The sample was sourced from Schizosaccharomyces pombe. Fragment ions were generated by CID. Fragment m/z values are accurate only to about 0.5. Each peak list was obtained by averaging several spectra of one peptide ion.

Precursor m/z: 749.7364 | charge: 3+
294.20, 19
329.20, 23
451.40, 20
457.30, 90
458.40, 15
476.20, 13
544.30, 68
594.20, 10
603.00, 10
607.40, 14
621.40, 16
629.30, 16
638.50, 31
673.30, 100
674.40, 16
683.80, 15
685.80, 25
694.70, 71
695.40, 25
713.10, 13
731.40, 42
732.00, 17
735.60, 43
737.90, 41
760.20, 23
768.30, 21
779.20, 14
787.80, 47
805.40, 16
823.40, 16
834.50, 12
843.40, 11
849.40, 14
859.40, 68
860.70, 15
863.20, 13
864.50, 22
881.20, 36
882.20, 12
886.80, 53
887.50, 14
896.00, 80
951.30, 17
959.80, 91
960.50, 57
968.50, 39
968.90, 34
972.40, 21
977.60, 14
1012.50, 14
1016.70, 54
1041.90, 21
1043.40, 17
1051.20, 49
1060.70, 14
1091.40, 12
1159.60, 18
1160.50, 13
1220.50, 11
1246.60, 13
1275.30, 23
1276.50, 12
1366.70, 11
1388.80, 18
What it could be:
1. NTIFYEIPLLALVSESYFK, 99%
Modified residues: none
Theoretical neutral mass: 2246.1875 Da
From protein: Probable nicotinate phosphoribosyltransferase (SPAC1486.06, Q9UTK3)
Order not shown by the fragments: N1-T2, P8-L9
Annotated peaks: 294.20 (y2), 329.20 (b3), 457.30 (y3), 458.40 (y3 isotope), 476.20 (b4), 544.30 (y4), 603.00 (b10++), 629.30 (b11-H2O++), 638.50 (b11++), 673.30 (y5), 674.40 (y5 isotope), 683.80 (y12++), 694.70 (b12++), 735.60 (b13-H2O++), 760.20 (y6), 768.30 (b6), 779.20 (b14-H2O++), 787.80 (b14++), 805.40 (y14++), 843.40 (b15-H2O++), 859.40 (y7), 881.20 (b7), 882.20 (b7 isotope), 886.80 (y15++), 896.00 (b16++), 959.80 (y16++), 968.50 (b17-H2O++), 972.40 (y8), 977.60 (b17++), 1016.70 (y17++), 1043.40 (y9), 1051.20 (b18++), 1091.40 (b9), 1366.70 (y12), 1388.80 (b12)